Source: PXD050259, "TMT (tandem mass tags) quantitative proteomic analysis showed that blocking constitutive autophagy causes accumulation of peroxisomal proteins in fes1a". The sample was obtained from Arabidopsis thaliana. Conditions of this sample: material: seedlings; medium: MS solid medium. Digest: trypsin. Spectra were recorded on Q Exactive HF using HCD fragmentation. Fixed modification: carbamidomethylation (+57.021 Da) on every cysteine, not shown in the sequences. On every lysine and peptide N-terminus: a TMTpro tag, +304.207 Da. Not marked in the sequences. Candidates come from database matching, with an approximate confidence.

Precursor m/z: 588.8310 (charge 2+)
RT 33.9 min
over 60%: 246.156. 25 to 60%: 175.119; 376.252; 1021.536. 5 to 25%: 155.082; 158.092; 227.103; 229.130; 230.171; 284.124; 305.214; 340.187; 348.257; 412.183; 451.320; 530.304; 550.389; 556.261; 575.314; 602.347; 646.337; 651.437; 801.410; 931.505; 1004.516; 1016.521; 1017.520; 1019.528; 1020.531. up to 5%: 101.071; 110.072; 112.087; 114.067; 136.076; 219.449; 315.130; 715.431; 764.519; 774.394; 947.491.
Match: APEITDAR [secure, 99%]
Elemental formula: C44[13C]7H86N12[15N]2O17
Mass error: +0.3 ppm
Share of listed intensity explained: 56%
Cleavages seen: 5 of 7
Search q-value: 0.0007
Protein's organism: Arabidopsis thaliana
Peak annotations:
112.087  Imm-R-17
158.092  y1-17
175.119  y1
227.103  PE internal
229.130  y2-17
246.156  y2
305.214  intact tag
340.187  PEI internal
348.257  a1
376.252  b1
556.261  PEITD internal
575.314  y5
602.347  b3
715.431  b4
801.410  y7
931.505  b6